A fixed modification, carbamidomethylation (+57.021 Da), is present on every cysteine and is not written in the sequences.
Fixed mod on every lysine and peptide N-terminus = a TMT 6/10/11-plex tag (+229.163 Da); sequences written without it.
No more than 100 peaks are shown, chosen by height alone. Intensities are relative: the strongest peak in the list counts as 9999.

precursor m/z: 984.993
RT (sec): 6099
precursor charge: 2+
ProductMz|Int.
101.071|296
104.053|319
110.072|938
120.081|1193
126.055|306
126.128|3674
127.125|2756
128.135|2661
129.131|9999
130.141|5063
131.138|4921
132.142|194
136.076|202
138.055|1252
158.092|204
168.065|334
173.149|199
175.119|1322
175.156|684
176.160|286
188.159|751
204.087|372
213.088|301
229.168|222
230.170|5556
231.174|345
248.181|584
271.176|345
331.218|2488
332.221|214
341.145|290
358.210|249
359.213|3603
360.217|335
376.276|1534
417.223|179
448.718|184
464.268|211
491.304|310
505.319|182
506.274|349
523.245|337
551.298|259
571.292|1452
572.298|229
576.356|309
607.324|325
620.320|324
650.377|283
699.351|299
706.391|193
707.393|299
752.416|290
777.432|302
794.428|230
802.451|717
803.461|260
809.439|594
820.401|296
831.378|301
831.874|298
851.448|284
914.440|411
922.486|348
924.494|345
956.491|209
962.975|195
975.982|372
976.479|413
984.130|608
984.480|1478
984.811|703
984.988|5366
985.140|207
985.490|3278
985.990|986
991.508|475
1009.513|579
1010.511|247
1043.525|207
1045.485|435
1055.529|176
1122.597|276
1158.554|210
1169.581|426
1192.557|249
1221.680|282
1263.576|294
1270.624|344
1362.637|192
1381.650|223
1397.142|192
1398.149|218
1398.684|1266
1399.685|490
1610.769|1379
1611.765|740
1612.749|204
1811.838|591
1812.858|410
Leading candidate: EPDQTNMFAVTSMLR
Estimated confidence: 99%
Elemental formula: C81[13C]4H138N21[15N]O27S2; Calculated mass: 1967.9648 Da; Intensity explained: 75%; Neutral mass: 1967.971 Da; Order not fixed by the main ion series: P2-D3, S12-L14
Peak annotations: y1 (175.119), y4 (506.274), y5 (607.324), y6 (706.391), y7 (777.432), y8 (924.494), y9 (1055.529), y10 (1169.581), y11 (1270.624), y12 (1398.684), y14 (1610.769), b1 (359.213), b3 (571.292), b4 (699.351), b6 (914.440), b7 (1045.485), b8 (1192.557), b9 (1263.576), b10 (1362.637), y1-NH3 (158.092), y2-NH3 (271.176), y12-NH3 (1381.650), a1 (331.218), prec-H2O(2+) (975.982), prec(2+) (984.988), int. PD (213.088), int. PDQ (341.145), immonium Q (101.071), immonium M (104.053), immonium F (120.081), whole tag (230.170), reporter ion (126.128), reporter ion (127.125), reporter ion (128.135), reporter ion (129.131), reporter ion (130.141), reporter ion (131.138), reporter ion isotope (132.142), whole tag isotope (231.174), a1 isotope (332.221), b1 isotope (360.217), b3 isotope (572.298), prec-H2O(2+) isotope (976.479), prec(2+) isotope (985.490), prec(2+) 2nd isotope (985.990), y12 isotope (1399.685), y14 isotope (1611.765)

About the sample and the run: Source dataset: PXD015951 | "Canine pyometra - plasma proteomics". The sample was obtained from Canis lupus familiaris. Cleavage enzyme: trypsin. Instrument of acquisition: Q Exactive Plus.